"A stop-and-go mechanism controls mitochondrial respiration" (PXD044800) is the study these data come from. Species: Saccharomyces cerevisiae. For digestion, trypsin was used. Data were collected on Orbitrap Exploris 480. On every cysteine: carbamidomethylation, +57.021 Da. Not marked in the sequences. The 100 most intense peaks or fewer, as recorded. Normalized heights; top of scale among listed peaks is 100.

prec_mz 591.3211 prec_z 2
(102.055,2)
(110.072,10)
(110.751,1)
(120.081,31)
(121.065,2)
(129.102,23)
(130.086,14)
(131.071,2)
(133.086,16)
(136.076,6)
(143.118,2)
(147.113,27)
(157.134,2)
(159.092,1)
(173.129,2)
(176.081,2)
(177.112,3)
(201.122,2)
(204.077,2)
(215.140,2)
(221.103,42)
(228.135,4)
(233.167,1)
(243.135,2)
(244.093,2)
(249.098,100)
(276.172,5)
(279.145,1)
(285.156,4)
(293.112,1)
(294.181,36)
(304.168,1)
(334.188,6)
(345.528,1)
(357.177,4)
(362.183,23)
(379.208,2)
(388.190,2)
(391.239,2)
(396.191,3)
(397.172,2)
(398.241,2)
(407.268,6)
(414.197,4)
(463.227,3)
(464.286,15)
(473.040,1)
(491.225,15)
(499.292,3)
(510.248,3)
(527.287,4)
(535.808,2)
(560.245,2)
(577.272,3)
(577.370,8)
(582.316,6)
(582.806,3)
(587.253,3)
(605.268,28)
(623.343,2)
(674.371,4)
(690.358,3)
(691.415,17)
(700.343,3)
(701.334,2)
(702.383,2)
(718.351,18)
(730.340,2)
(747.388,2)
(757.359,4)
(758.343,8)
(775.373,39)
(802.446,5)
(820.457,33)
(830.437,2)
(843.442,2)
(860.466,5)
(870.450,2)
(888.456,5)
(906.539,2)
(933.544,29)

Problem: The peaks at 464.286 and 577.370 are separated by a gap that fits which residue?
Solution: The two peaks differ by 113.084; this matches leucine or isoleucine (L/I), residue mass 113.084.

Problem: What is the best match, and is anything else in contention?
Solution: [Glu->pyro-Glu]-EHLENLGIFK, 90%

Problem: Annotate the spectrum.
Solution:
147.11: y1+
294.18: y2+
407.27: y3+
464.29: y4+
577.37: y5+
691.42: y6+
820.46: y7+
933.54: y8+
535.81: y9++
249.10: b2+
362.18: b3+
491.23: b4+
605.27: b5+
718.35: b6+
775.37: b7+
388.19: b7++
888.46: b8+
129.10: y1-H2O+
130.09: y1-NH3+
276.17: y2-H2O+
802.45: y7-H2O+
527.29: y9-NH3++
587.25: b5-H2O+
700.34: b6-H2O+
757.36: b7-H2O+
758.34: b7-NH3+
870.45: b8-H2O+
221.10: a2+
334.19: a3+
463.23: a4+
577.27: a5+
690.36: a6+
860.47: a8+
582.32: precursor-H2O++
582.81: precursor-NH3++
215.14: int. LE-CO
228.14: int. NL
243.14: int. LE
244.09: int. EN
285.16: int. NLG
357.18: int. LEN
398.24: int. NLGI
414.20: int. ENLG
102.06: imm(E)
110.07: imm(H)
120.08: imm(F)

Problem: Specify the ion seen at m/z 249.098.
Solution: What appears at m/z 249.098 is b2+, namely the first 2 residues (EH), charge 1+.

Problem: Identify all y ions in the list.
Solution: y1, y2, y3, y4, y5, y6, y7, y8 and y9.

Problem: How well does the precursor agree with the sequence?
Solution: The error is +3.0 ppm relative to the theoretical m/z of 591.3193.